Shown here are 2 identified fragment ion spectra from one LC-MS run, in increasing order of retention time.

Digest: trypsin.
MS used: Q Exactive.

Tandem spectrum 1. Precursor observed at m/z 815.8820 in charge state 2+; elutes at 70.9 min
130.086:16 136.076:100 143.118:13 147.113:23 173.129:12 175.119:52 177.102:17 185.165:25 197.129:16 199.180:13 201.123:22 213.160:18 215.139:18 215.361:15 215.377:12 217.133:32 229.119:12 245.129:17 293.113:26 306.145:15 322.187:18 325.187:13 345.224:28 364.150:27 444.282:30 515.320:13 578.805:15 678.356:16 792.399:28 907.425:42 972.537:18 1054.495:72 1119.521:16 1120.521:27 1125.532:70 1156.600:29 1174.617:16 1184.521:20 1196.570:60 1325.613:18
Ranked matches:
- AAYEAAFN(+0.98)NAFN(+0.98)AVR, probability 95%
Chemical formula: C73H103N19O24
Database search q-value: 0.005
Residues whose order the peaks leave open: A1-Y3, A10-N12, A13-V14
Ion assignments: [(175.119, "y1"), (345.224, "y3"), (678.356, "y6"), (792.399, "y7"), (907.425, "y8"), (1054.495, "y9"), (1125.532, "y10"), (1196.570, "y11"), (1325.613, "y12"), (306.145, "b3"), (293.113, "int(YE)"), (364.150, "int(AYE)"), (136.076, "Y immonium")]

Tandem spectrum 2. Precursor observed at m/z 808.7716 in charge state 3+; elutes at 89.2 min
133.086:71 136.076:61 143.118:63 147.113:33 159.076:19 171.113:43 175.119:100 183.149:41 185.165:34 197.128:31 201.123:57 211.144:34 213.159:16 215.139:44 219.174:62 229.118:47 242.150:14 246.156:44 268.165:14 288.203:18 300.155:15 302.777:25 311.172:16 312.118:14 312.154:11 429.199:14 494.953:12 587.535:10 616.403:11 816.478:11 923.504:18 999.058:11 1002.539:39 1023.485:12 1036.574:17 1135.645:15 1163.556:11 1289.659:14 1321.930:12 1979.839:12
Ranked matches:
- AVEEPLRQIVTN(+0.98)AGEEASVIVAK, probability 90%
Chemical formula: C105H178N28O37
Residues whose order the peaks leave open: A1-V2, P5-I9, T11-A13, G14-E15, E16-A17, S18-A22
Ion assignments: [(147.113, "y1"), (616.403, "y6"), (816.478, "y8"), (1002.539, "y10"), (1289.659, "y13"), (171.113, "b2"), (300.155, "b3"), (429.199, "b4"), (1036.574, "b9"), (1135.645, "b10"), (201.123, "y2-NH3"), (143.118, "a2")]